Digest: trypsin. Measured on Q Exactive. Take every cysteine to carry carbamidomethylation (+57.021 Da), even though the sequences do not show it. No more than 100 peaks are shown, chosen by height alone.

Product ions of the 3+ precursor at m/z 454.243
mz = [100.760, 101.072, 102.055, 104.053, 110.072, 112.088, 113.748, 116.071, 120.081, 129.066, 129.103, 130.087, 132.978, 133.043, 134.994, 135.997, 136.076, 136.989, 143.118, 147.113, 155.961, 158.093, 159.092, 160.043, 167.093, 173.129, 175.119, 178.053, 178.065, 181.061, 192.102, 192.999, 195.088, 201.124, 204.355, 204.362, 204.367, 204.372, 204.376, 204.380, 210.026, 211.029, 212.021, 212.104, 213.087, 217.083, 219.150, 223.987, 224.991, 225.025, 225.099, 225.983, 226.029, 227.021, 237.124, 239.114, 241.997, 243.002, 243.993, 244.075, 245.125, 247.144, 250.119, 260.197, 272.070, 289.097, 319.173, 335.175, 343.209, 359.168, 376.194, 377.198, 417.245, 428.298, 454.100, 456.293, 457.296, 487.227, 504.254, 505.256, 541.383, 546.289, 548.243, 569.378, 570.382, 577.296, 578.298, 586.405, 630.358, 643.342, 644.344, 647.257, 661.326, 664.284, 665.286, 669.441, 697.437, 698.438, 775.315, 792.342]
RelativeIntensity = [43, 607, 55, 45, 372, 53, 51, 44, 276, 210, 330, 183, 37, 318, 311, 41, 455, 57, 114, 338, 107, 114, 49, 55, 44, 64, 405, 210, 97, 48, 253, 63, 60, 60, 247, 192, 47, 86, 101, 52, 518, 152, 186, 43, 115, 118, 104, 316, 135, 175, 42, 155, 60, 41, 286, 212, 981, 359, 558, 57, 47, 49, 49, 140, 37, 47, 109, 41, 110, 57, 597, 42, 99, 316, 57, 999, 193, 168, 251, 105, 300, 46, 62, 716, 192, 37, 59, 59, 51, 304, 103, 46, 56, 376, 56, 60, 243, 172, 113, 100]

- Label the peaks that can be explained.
  y1 at 175.119, y3 at 319.173, y4 at 376.194, y5 at 504.254, y6 at 664.284, y7 at 792.342, b3 at 343.209, b4 at 456.293, b5 at 569.378, b6 at 697.437, y1-NH3 at 158.093, y2-NH3 at 245.125, y4-NH3 at 359.168, y5-NH3 at 487.227, y6-NH3 at 647.257, y7-NH3 at 775.315, b2-NH3²⁺ at 120.081, a4 at 428.298, a5 at 541.383, a6 at 669.441, Q immonium at 101.072, R-NH3 immonium at 112.088, C(cam) immonium at 133.043, y4 iso1 at 377.198, b4 iso1 at 457.296, y5 iso1 at 505.256, b5 iso1 at 570.382, y6 iso1 at 665.286, b6 iso1 at 698.438

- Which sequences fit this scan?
  RVSLLQCQGGSR
Chance of being right: 99%

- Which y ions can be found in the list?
  y1, y3, y4, y5, y6 and y7.